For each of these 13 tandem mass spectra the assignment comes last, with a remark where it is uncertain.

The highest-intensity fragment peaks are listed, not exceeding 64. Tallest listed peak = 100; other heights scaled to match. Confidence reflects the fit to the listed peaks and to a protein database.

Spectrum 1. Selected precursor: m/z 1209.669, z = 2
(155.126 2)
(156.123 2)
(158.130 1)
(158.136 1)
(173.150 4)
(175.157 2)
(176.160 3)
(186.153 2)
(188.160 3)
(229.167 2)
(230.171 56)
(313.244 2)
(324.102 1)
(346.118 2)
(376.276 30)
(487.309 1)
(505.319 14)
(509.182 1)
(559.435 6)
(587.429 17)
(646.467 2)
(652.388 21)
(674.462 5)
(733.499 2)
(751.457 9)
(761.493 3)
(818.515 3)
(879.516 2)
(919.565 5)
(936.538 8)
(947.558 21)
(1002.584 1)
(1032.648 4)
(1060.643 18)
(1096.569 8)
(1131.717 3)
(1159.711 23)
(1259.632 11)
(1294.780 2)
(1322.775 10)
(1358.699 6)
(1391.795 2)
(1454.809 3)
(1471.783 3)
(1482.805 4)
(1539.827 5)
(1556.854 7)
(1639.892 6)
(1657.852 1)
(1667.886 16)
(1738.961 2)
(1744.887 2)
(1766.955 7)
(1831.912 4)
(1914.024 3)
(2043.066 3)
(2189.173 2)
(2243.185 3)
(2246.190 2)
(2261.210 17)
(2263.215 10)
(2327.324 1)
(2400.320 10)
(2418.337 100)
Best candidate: (tmt)-K(tmt)SSGEIVYC(cam)GQVFEK(tmt) (prob. 99%)
Explained peaks: 230.171 (tag ion), 324.102 (internal YC(cam)), 346.118 (internal C(cam)GQ), 376.276 (y1), 487.309 (y2-18), 505.319 (y2), 509.182 (internal YC(cam)GQ), 559.435 (a1), 587.429 (b1), 646.467 (a2), 652.388 (y3), 674.462 (b2), 733.499 (a3), 751.457 (y4), 761.493 (b3), 818.515 (b4), 879.516 (y5), 919.565 (a5), 936.538 (y6), 947.558 (b5), 1032.648 (a6), 1060.643 (b6), 1096.569 (y7), 1131.717 (a7), 1159.711 (b7), 1259.632 (y8), 1294.780 (a8), 1322.775 (b8), 1358.699 (y9), 1454.809 (a9), 1471.783 (y10), 1482.805 (b9), 1539.827 (b10), 1639.892 (a11), 1657.852 (y12), 1667.886 (b11), 1738.961 (a12), 1744.887 (y13), 1766.955 (b12), 1831.912 (y14), 1914.024 (b13), 2043.066 (b14), 2418.337 (precursor)

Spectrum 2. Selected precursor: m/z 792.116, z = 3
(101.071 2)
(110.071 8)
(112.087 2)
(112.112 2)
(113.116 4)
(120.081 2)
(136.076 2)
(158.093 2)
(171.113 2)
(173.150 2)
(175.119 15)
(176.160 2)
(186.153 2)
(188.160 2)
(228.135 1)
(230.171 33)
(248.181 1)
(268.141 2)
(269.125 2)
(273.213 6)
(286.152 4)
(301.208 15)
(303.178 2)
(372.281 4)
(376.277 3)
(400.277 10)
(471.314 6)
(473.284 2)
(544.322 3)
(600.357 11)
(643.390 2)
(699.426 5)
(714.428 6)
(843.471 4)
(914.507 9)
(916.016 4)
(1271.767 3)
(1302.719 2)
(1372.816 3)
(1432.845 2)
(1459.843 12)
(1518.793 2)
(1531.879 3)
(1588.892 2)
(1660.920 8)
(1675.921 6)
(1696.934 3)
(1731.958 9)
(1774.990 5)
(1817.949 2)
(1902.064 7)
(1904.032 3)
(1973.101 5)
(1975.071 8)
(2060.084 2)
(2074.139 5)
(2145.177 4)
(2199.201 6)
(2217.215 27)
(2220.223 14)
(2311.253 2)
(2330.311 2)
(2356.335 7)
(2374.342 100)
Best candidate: (tmt)-AVAEVSESTK(tmt)AEAVAAVQR (prob. 99%)
Explained peaks: 101.071 (Imm-Q), 112.087 (Imm-R-17), 158.093 (y1-17), 171.113 (internal VA), 175.119 (y1), 228.135 (internal VQ), 230.171 (tag ion), 273.213 (a1), 286.152 (y2-17), 301.208 (b1), 303.178 (y2), 372.281 (a2), 400.277 (b2), 471.314 (b3), 473.284 (y4), 544.322 (y5), 600.357 (b4), 643.390 (y6), 699.426 (b5), 714.428 (y7), 843.471 (y8), 914.507 (y9), 916.016 (b14^2+), 1271.767 (y10), 1372.816 (y11), 1459.843 (y12), 1531.879 (b11), 1588.892 (y13), 1660.920 (b12), 1675.921 (y14), 1731.958 (b13), 1774.990 (y15), 1902.064 (b15), 1904.032 (y16), 1973.101 (b16), 1975.071 (y17), 2074.139 (y18), 2374.342 (precursor)

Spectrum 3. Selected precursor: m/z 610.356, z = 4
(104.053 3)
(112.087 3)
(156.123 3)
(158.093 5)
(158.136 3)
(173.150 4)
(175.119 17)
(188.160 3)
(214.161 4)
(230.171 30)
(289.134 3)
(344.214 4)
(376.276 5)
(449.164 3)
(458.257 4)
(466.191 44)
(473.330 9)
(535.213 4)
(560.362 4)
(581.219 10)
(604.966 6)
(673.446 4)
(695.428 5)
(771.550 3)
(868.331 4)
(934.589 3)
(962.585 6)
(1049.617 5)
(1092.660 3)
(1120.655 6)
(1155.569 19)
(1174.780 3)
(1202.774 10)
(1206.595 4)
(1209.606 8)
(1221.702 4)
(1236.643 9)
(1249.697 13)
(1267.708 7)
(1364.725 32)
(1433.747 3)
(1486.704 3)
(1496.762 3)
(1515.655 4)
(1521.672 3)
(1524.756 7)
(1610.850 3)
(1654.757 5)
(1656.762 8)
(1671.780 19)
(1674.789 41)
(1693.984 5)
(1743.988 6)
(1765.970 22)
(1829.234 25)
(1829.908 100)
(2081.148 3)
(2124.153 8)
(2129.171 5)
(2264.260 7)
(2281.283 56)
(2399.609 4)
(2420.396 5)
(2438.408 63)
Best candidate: (tmt)-LC(cam)LEK(tmt)SHSPIQDVPK(tmt) (prob. 90%)
Explained peaks: 230.171 (tag ion), 344.214 (y4^2+), 376.276 (y1), 473.330 (y2), 1249.697 (y9), 1693.984 (y11)

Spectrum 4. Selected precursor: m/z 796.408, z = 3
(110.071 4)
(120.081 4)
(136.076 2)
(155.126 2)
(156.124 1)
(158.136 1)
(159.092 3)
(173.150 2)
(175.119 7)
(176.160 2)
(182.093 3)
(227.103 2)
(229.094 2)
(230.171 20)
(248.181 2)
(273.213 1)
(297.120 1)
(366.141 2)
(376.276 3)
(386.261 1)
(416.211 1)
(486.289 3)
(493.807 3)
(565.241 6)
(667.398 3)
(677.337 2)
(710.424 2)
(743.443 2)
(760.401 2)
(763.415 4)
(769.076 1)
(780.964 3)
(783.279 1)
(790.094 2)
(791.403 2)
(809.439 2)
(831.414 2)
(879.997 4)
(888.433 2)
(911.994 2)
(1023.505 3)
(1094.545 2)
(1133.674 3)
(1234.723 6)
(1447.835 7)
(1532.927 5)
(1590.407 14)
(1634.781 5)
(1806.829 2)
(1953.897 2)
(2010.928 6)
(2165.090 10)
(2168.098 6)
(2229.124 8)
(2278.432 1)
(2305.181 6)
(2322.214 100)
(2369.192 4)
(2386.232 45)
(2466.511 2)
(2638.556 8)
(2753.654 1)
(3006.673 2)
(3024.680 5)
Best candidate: (tmt)-GVNK(tmt)EFTVNIM(ox)DTC(cam)ER (prob. 90%)
Explained peaks: 120.081 (Imm-F), 175.119 (y1), 230.171 (tag ion), 386.261 (b2), 493.807 (b5^2+), 565.241 (y4), 667.398 (b8^2+), 780.964 (b10^2+), 911.994 (b12^2+), 1133.674 (b6), 1234.723 (b7), 1447.835 (b9)

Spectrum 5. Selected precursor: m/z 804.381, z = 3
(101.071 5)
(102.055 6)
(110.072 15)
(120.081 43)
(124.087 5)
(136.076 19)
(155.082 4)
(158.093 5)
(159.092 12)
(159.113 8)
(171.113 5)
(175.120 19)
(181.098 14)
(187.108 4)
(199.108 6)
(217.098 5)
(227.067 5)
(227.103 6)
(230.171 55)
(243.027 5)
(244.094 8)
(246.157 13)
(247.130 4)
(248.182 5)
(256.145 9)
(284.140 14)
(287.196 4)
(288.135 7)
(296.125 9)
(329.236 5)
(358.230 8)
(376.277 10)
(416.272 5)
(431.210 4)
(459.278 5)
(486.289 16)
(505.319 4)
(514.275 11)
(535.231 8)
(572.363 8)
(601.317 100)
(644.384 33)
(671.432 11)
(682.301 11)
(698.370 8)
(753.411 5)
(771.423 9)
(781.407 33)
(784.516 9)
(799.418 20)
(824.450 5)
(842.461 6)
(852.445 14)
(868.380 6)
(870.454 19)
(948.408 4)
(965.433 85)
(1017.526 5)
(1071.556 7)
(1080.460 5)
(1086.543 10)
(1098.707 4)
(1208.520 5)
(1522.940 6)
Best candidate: (tmt)-GAQDPTAFSVQDPWFC(cam)EAR (prob. 99%)
Explained peaks: 101.071 (Imm-Q), 102.055 (Imm-E), 120.081 (Imm-F), 158.093 (y1-17), 159.092 (Imm-W), 159.113 (internal SV-28), 171.113 (internal PT-28), 175.120 (y1), 181.098 (internal PT-18), 187.108 (internal SV), 199.108 (internal PT), 230.171 (tag ion), 244.094 (internal QD), 246.157 (y2), 256.145 (internal PW-28), 284.140 (internal PW), 287.196 (b1), 358.230 (b2), 431.210 (internal PWF), 486.289 (b3), 535.231 (y4), 601.317 (b4), 682.301 (y5), 698.370 (b5), 771.423 (a6), 781.407 (b6-18), 799.418 (b6), 842.461 (a7), 852.445 (b7-18), 868.380 (y6), 870.454 (b7), 948.408 (y7-17), 965.433 (y7), 1017.526 (b8), 1080.460 (y8), 1086.543 (b9-18), 1208.520 (y9)

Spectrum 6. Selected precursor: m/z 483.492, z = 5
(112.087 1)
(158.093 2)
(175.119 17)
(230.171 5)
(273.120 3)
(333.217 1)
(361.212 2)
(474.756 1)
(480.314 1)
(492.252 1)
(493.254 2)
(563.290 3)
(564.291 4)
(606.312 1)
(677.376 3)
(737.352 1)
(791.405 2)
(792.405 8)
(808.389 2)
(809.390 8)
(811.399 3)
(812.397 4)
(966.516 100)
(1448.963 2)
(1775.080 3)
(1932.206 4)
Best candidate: (tmt)-IHMQK(tmt)QDLSK(tmt)LQTR (prob. 60%)
Explained peaks: 112.087 (Imm-R-17), 158.093 (y1-17), 175.119 (y1), 230.171 (tag ion), 480.314 (b2)

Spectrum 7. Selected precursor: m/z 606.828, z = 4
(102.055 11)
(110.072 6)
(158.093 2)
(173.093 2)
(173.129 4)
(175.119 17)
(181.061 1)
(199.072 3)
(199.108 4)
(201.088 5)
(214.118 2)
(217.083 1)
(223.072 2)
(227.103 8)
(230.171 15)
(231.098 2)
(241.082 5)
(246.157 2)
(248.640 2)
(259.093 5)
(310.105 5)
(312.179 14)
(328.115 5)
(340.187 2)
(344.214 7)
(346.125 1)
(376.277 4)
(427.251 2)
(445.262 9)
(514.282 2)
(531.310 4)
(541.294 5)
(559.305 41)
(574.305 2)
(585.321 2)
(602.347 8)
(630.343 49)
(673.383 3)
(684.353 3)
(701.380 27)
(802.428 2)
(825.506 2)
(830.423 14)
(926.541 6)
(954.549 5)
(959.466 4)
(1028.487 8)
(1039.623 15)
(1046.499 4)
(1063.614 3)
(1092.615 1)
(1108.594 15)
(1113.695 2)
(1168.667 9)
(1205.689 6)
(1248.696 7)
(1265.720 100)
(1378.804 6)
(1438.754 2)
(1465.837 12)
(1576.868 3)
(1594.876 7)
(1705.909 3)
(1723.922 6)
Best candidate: (tmt)-NTNAAEESLPEIQK(tmt)EHR (prob. 99%)
Explained peaks: 102.055 (Imm-E), 110.072 (Imm-H), 158.093 (y1-17), 173.093 (internal AE-28), 175.119 (y1), 199.072 (internal ES-18), 199.108 (internal PE-28), 201.088 (internal AE), 217.083 (internal ES), 227.103 (internal PE), 230.171 (tag ion), 231.098 (internal EE-28), 241.082 (internal EE-18), 259.093 (internal EE), 312.179 (y2), 328.115 (internal EES-18), 340.187 (internal LPE), 344.214 (b1), 346.125 (internal EES), 427.251 (b2-18), 445.262 (b2), 531.310 (a3), 541.294 (b3-18), 559.305 (b3), 602.347 (a4), 630.343 (b4), 673.383 (a5), 684.353 (b5-17), 701.380 (b5), 802.428 (a6), 825.506 (internal PEIQK(tmt)), 830.423 (b6), 926.541 (y5), 954.549 (internal PEIQK(tmt)E), 959.466 (b7), 1028.487 (b8-18), 1039.623 (y6), 1046.499 (b8), 1168.667 (y7), 1248.696 (y8-17), 1265.720 (y8), 1378.804 (y9), 1465.837 (y10), 1576.868 (y11-18), 1594.876 (y11), 1705.909 (y12-18), 1723.922 (y12)

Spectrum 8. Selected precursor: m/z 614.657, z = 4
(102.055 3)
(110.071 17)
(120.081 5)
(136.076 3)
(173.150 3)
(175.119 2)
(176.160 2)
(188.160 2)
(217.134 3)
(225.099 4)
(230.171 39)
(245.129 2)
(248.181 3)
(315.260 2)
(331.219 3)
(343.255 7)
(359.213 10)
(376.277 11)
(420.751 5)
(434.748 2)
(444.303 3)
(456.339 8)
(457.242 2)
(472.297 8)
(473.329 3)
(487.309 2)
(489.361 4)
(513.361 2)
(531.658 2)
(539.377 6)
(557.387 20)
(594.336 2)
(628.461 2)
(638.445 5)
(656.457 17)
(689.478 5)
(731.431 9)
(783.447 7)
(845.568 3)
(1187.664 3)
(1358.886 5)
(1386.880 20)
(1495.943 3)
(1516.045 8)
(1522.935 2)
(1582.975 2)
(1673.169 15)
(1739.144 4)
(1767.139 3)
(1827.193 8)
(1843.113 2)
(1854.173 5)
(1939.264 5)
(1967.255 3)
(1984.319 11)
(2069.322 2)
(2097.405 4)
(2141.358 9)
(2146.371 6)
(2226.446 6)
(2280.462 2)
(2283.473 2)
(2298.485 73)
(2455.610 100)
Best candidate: (tmt)-ELPVDK(tmt)LK(tmt)GVSLIK(tmt) (prob. 99%)
Explained peaks: 102.055 (Imm-E), 230.171 (tag ion), 331.219 (a1), 359.213 (b1), 376.277 (y1), 444.303 (a2), 472.297 (b2), 489.361 (y2), 689.478 (y4), 783.447 (b5), 845.568 (y6), 1673.169 (y9), 1739.144 (a10), 1767.139 (b10), 1854.173 (b11), 1939.264 (a12), 1967.255 (b12), 1984.319 (y12), 2097.405 (y13), 2455.610 (precursor)

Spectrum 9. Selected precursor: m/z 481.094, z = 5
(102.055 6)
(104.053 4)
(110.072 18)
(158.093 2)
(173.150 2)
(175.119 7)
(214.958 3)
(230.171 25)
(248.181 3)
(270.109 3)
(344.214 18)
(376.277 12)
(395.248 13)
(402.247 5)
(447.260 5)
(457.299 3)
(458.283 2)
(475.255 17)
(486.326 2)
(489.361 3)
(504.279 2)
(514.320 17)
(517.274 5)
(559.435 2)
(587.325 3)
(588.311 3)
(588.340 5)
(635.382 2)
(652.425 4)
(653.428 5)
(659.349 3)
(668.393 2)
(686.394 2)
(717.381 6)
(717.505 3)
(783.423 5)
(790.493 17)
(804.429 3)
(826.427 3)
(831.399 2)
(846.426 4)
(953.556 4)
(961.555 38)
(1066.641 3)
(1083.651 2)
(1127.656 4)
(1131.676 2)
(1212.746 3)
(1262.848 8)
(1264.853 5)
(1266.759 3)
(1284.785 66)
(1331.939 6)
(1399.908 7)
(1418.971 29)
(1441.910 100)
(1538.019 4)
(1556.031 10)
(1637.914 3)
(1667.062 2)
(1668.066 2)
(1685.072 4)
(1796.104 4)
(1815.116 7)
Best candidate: (tmt)-NMIEEHSQLK(tmt)K(tmt)K(tmt) (prob. 99%)
Explained peaks: 102.055 (Imm-E), 104.053 (Imm-M), 110.072 (Imm-H), 230.171 (tag ion), 344.214 (b1), 376.277 (y1), 447.260 (a2), 475.255 (b2), 588.340 (b3), 717.381 (b4), 846.426 (b5), 1331.939 (y5), 1418.971 (y6), 1538.019 (y7-18), 1556.031 (y7), 1667.062 (y8-18), 1668.066 (y8-18 isotope), 1685.072 (y8), 1796.104 (y9-18)

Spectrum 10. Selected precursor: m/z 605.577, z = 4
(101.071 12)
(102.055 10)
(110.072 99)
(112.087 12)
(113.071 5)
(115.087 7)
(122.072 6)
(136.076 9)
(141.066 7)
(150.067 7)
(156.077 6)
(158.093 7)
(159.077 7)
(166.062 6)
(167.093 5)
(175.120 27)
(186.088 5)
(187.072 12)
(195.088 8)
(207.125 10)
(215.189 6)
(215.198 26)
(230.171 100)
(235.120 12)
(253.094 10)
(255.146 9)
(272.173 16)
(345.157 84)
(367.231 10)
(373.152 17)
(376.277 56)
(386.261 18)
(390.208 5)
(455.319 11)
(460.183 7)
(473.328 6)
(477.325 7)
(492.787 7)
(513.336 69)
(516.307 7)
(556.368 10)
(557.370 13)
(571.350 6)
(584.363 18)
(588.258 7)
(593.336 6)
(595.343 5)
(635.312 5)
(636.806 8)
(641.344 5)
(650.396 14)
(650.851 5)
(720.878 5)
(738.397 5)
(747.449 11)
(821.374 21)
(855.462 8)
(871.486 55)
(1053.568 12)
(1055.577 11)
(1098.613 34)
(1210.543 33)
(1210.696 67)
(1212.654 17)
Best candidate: (tmt)-VRPSSDLNNSTGQSPHHK(tmt) (prob. 90%)
Explained peaks: 101.071 (Imm-Q), 110.072 (Imm-H), 112.087 (Imm-R-17), 230.171 (tag ion), 376.277 (y1), 492.787 (b7^2+), 513.336 (y2), 641.344 (b10-18^2+), 650.396 (y3), 747.449 (y4), 871.486 (b6), 1098.613 (b8), 1212.654 (b9)

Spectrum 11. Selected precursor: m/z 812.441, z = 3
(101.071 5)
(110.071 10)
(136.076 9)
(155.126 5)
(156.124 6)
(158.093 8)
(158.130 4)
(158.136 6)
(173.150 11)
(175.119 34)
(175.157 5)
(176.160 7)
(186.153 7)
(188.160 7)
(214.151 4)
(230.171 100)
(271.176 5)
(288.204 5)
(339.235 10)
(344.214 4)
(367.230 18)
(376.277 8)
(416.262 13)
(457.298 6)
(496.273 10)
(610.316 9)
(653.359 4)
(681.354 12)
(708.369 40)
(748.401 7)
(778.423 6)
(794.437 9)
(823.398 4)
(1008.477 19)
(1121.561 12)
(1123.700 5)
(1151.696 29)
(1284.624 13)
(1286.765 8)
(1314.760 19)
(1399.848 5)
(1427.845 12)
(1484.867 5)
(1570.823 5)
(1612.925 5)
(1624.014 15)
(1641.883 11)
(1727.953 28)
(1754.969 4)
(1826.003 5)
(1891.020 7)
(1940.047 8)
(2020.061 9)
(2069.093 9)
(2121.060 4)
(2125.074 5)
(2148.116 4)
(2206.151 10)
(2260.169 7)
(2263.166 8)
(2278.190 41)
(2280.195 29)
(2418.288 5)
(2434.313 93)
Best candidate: (tmt)-HENAIK(tmt)YLGQDYEQLR (prob. 99%)
Explained peaks: 101.071 (Imm-Q), 110.071 (Imm-H), 136.076 (Imm-Y), 158.093 (y1-17), 175.119 (y1), 230.171 (tag ion), 271.176 (y2-17), 288.204 (y2), 339.235 (a1), 367.230 (b1), 416.262 (y3), 496.273 (b2), 610.316 (b3), 653.359 (a4), 681.354 (b4), 708.369 (y5), 794.437 (b5), 823.398 (y6), 1008.477 (y8), 1121.561 (y9), 1123.700 (a6), 1151.696 (b6), 1284.624 (y10), 1286.765 (a7), 1314.760 (b7), 1399.848 (a8), 1427.845 (b8), 1484.867 (b9), 1612.925 (b10), 1641.883 (y11), 1727.953 (b11), 1754.969 (y12), 1826.003 (y13), 1891.020 (b12), 1940.047 (y14), 2020.061 (b13), 2069.093 (y15), 2148.116 (b14)

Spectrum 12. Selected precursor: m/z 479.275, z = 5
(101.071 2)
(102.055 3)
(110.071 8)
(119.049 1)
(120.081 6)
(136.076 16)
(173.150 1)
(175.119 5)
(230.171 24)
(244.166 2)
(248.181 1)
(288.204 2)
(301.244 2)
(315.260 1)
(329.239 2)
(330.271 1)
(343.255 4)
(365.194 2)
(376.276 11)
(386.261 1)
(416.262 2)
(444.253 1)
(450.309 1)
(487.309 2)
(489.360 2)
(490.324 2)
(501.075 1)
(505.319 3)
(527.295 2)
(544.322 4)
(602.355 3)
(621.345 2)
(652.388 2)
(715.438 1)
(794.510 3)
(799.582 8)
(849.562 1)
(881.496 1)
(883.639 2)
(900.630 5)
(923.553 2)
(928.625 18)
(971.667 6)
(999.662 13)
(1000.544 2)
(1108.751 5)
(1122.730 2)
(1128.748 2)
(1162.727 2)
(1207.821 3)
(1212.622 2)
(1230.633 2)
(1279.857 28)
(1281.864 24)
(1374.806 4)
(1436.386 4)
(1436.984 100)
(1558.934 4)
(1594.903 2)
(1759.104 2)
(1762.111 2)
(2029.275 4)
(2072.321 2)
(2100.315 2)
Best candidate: (tmt)-IVK(tmt)EAYPDHTQFEK(tmt) (prob. 99%)
Explained peaks: 101.071 (Imm-Q), 102.055 (Imm-E), 110.071 (Imm-H), 120.081 (Imm-F), 136.076 (Imm-Y), 230.171 (tag ion), 315.260 (a1), 343.255 (b1), 376.276 (y1), 487.309 (y2-18), 505.319 (y2), 652.388 (y3), 799.582 (b3), 881.496 (y5), 900.630 (a4), 928.625 (b4), 971.667 (a5), 999.662 (b5), 1000.544 (y6-18), 1162.727 (b6), 1212.622 (y8-18), 1230.633 (y8), 1374.806 (b8), 1594.903 (b10-18)

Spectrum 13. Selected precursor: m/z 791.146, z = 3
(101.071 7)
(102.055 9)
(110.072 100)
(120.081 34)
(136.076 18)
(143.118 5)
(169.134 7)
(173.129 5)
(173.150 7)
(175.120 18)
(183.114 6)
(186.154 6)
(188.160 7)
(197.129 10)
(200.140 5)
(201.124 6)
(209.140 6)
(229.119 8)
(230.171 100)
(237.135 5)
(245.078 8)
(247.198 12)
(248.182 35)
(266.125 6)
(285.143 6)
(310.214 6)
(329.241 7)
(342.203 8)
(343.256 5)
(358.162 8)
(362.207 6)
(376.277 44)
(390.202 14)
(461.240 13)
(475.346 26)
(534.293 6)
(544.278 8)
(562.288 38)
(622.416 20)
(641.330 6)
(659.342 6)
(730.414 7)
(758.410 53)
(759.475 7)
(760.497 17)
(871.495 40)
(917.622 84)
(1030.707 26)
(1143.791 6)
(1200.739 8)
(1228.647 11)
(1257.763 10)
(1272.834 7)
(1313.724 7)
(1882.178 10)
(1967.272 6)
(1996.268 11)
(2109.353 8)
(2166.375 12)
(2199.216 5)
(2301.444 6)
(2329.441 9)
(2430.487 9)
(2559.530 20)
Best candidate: (tmt)-C(cam)ATPVIIDEILPSK(tmt)K(tmt) (prob. 99%)
Explained peaks: 102.055 (Imm-E), 230.171 (tag ion), 310.214 (internal PVI), 342.203 (internal IID), 358.162 (internal IDE), 362.207 (a1), 376.277 (y1), 390.202 (b1), 461.240 (b2), 534.293 (a3), 544.278 (b3-18), 562.288 (b3), 641.330 (b4-18), 659.342 (b4), 730.414 (a5), 758.410 (b5), 871.495 (b6), 917.622 (y4), 1030.707 (y5), 1143.791 (y6), 1228.647 (b9), 1272.834 (y7)

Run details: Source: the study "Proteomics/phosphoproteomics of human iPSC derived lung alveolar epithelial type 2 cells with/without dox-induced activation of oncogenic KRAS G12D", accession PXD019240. Derived from Homo sapiens. The proteins underwent trypsin digestion. Data were collected on Q Exactive HF-X. The software merged each recognised isotope cluster into one peak at charge 1.